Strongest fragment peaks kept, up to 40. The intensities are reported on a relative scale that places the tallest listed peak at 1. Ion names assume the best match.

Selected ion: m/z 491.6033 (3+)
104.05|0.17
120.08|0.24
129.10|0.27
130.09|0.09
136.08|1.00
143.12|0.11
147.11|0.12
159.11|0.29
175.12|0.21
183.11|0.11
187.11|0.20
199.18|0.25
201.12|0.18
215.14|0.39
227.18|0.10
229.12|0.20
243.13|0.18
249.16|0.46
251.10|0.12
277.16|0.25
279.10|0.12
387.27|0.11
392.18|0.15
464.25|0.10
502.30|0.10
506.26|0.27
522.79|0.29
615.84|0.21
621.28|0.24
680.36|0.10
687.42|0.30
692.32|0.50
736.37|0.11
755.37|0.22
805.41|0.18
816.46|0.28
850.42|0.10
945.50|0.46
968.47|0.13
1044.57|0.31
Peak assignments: 175.12: y1 +R | 387.27: y3 +VL | 502.30: y4 +D | 687.42: y6 +GK | 816.46: y7 +E | 945.50: y8 +E | 1044.57: y9 +V | 522.79: y9++ | 615.84: y11++ +SV | 680.36: y12++ +E | 243.13: b2 +IE | 464.25: y8-H2O++ | 215.14: a2
Leading candidate: IESVVEEGKDVLR (prob. 0.99)
Mods: none; Monoisotopic mass: 1471.7882 Da; Bond coverage: 9 of 12; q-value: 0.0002; From protein: Uncharacterized protein (CD630_34570, Q180V4); Organism: Clostridioides difficile; Measured neutral mass: 1471.788 Da; Stretches of unproven order: S3-V4, G8-K9, V11-L12

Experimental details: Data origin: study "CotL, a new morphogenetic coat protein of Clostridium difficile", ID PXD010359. The specimen is from Clostridioides difficile 630. Sample conditions: strain: 630; material: spores; extract: total spore proteins, urea 8 M. Protein digestion was performed with trypsin. Instrument = Q Exactive HF; fragmentation = HCD.